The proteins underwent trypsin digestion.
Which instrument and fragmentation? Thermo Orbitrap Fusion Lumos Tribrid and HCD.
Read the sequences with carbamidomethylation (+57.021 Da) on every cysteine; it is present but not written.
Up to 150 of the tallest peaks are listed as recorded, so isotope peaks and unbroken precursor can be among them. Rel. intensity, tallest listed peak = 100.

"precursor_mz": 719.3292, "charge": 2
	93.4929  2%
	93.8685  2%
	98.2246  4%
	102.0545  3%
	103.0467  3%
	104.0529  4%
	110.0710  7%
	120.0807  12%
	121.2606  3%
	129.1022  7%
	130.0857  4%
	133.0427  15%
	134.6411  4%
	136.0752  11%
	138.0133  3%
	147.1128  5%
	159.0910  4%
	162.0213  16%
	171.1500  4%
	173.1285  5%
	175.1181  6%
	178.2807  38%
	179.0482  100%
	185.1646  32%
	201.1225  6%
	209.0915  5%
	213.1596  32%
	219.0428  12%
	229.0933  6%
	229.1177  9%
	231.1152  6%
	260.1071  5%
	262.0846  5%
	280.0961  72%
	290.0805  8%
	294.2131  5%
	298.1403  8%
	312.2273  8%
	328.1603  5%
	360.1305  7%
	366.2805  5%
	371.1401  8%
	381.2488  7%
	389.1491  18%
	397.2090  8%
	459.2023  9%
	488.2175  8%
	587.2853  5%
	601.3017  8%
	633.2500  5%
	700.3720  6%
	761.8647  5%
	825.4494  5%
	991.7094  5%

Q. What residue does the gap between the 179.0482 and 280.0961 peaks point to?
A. Difference 101.0479, in line with threonine (T) (residue mass 101.0477).

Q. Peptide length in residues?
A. The peptide has 12 residues.

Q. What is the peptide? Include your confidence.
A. LVVECVMNNVTC (99%)

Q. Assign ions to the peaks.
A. y1 = 179.0482, y2 = 280.0961, b2 = 213.1596, b3 = 312.2273, b5 = 601.3017, b6 = 700.3720, y2-H2O = 262.0846, a2 = 185.1646, VT-CO internal = 173.1285, VT internal = 201.1225, NN internal = 229.0933, VE internal = 229.1177, VM internal = 231.1152, CV internal = 260.1071, EC internal = 290.0805, NNV internal = 328.1603, MNN internal = 360.1305, VEC-H2O internal = 371.1401, VEC internal = 389.1491, VMNN internal = 459.2023, VVEC internal = 488.2175, imm. E = 102.0545, imm. M = 104.0529, imm. C(cam) = 133.0427

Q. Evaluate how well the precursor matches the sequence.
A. We calculate m/z 719.3304, so the error is -1.6 ppm.

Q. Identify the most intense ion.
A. Peak m/z 179.0482 -> y1: the last residue (C), charge 1+.

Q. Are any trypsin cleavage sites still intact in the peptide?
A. None.

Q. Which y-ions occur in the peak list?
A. y1 and y2.